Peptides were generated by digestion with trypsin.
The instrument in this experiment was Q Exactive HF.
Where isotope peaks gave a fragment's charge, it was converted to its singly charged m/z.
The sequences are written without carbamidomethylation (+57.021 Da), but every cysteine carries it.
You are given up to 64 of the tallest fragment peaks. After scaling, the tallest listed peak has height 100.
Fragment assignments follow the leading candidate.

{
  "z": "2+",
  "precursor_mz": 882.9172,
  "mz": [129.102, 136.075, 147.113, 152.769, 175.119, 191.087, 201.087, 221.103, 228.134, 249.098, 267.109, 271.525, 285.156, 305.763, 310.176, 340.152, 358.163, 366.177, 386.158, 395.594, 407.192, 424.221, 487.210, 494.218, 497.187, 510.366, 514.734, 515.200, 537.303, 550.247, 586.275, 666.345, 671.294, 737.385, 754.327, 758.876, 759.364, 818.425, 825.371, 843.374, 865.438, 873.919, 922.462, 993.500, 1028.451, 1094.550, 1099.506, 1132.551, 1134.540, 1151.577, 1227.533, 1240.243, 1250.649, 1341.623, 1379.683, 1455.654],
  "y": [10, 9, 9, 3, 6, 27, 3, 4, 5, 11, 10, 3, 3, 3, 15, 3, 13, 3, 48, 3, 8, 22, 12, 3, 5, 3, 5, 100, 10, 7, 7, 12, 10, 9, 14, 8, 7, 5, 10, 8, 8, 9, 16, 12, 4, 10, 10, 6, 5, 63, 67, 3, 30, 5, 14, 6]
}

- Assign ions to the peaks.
    147.113 y1
  310.176 y2
  424.221 y3
  537.303 y4
  666.345 y5
  737.385 y6
  865.438 y7
  922.462 y8
  993.500 y9
  1094.550 y10
  1151.577 y11
  1250.649 y12
  1379.683 y13
  758.876 y14++
  249.098 b2
  386.158 b3
  515.200 b4
  671.294 b6
  843.374 b8
  1028.451 b10
  514.734 b10++
  1099.506 b11
  550.247 b11++
  1341.623 b13
  1455.654 b14
  129.102 y1-H2O
  407.192 y3-NH3
  1134.540 y11-NH3
  497.187 b4-H2O
  754.327 b7-H2O
  825.371 b8-H2O
  221.103 a2
  358.163 a3
  873.919 prec-H2O++
  201.087 internal AE
  228.134 internal IN
  267.109 internal HE
  366.177 internal HEV
  136.075 immonium Y

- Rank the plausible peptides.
  (-17.03)-QHHEVGTAGQAEINYK (99%)

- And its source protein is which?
  Glutamine synthetase (glnA3, A0ABY3Z7X3), residues 207 to 222.